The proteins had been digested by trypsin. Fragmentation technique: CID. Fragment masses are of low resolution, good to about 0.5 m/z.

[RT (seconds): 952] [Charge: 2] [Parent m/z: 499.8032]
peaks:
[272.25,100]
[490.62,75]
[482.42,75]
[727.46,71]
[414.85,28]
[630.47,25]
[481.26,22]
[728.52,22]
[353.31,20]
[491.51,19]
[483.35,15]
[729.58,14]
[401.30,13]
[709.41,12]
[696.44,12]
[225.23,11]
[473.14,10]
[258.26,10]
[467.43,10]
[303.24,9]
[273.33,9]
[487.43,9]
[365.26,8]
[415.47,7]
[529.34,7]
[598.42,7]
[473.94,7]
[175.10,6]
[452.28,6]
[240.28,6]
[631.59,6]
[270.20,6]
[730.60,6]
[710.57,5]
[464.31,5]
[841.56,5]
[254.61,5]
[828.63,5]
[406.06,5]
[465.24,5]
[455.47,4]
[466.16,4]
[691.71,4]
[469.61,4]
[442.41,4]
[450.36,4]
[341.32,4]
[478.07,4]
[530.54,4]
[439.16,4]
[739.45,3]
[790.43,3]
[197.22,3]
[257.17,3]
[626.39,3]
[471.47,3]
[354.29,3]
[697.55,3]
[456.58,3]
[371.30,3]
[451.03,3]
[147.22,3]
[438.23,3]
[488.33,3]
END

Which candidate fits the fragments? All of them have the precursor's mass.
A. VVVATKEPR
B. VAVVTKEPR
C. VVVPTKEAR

B (VAVVTKEPR). b and y ions matched to peaks: 8 for A, 13 for B and 2 for C.

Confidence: 99%
Peak annotations:
175.10,y1
270.20,b3
272.25,y2
341.32,a4
365.26,y6 2+
401.30,y3
414.85,y7 2+
442.41,a5
450.36,y8 2+
452.28,b5-H2O
490.62,precursor-H2O 2+
529.34,y4
598.42,b6
630.47,y5
631.59,y5 13C
709.41,b7-H2O
727.46,b7
728.52,b7 13C
828.63,y7